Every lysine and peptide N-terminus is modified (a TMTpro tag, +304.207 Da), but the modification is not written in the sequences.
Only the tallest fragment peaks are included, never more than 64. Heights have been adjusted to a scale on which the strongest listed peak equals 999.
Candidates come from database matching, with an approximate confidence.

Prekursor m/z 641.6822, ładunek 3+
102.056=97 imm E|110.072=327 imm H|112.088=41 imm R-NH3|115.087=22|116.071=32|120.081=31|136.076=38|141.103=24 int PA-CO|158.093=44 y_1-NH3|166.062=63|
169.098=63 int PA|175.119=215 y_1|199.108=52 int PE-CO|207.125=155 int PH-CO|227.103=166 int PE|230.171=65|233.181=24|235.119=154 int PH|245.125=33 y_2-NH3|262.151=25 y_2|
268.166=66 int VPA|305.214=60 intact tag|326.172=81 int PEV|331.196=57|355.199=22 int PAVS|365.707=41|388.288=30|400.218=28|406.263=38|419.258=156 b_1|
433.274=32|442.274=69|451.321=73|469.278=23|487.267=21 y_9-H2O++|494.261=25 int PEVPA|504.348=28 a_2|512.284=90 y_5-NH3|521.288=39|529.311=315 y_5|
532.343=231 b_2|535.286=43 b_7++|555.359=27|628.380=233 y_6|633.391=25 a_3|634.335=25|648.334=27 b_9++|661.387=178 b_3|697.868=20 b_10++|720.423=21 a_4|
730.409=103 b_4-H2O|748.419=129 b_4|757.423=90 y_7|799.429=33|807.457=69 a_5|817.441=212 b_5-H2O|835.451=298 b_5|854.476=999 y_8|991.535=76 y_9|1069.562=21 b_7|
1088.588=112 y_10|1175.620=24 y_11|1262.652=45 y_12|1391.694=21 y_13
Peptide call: NLESSPHPEVPAVSR [99%]
PTMs: only the fixed ones | Chemical formula: C77[13C]7H136N22[15N]2O27 | Theoretical neutral mass: 1922.0182 Da | Intensity explained: 87% | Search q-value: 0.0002 | Neutral mass: 1922.025 Da

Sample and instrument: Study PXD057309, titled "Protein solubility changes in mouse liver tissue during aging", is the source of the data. The sample under study is from Mus musculus. Experimental condition: run type: fraction series; material: liver; fraction: 22. Proteolysis was carried out with trypsin. Which instrument and fragmentation? Orbitrap Exploris 480 and HCD.